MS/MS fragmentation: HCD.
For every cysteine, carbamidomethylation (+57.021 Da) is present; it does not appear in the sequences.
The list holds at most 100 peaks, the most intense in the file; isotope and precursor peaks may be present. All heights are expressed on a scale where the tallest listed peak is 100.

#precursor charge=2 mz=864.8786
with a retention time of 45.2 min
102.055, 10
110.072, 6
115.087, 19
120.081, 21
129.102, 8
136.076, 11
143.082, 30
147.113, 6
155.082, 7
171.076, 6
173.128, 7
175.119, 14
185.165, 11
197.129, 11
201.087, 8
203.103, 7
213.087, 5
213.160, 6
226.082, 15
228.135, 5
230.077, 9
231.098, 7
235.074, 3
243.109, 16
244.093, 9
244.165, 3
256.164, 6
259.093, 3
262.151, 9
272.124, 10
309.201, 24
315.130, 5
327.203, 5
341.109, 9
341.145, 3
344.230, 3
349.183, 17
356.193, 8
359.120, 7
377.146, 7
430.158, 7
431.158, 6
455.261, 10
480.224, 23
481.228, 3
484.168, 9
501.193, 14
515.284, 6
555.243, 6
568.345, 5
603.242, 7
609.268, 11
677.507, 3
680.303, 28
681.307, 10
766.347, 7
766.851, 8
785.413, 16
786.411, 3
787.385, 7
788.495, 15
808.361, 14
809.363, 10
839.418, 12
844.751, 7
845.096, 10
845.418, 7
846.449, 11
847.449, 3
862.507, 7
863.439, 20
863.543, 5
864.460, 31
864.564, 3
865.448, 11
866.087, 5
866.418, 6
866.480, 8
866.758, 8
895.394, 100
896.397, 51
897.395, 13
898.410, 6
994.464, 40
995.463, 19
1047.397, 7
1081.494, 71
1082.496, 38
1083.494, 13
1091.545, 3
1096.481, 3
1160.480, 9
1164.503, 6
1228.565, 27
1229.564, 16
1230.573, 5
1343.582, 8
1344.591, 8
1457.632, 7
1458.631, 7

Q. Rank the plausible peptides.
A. AAENDFSVSQAEMSSR - very high

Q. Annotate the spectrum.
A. E immonium (102.055) | a2 (115.087) | F immonium (120.081) | b2 (143.082) | y1 (175.119) | int. AE (201.087) | int. EN-H2O (226.082) | int. ND (230.077) | int. EN (244.093) | y2 (262.151) | b3 (272.124) | int. AEN (315.130) | int. END-H2O (341.109) | y3 (349.183) | int. END (359.120) | int. NDF (377.146) | int. AEND (430.158) | y4 (480.224) | y4 iso1 (481.228) | b5-NH3 (484.168) | b5 (501.193) | y5 (609.268) | y6 (680.303) | y6 iso1 (681.307) | y7 (808.361) | y7 iso1 (809.363) | y8 (895.394) | y8 iso1 (896.397) | y8 iso2 (897.395) | y9 (994.464) | y9 iso1 (995.463) | y10 (1081.494) | y10 iso1 (1082.496) | y10 iso2 (1083.494) | y11 (1228.565) | y11 iso1 (1229.564) | y11 iso2 (1230.573) | y12 (1343.582) | y12 iso1 (1344.591) | y13 (1457.632) | y13 iso1 (1458.631)

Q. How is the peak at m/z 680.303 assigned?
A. What appears at m/z 680.303 is y6, namely the last 6 residues (AEMSSR), charge 1+.

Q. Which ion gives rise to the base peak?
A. m/z: 895.394 | Ion: y8 | Description: the last 8 residues (SQAEMSSR), charge 1+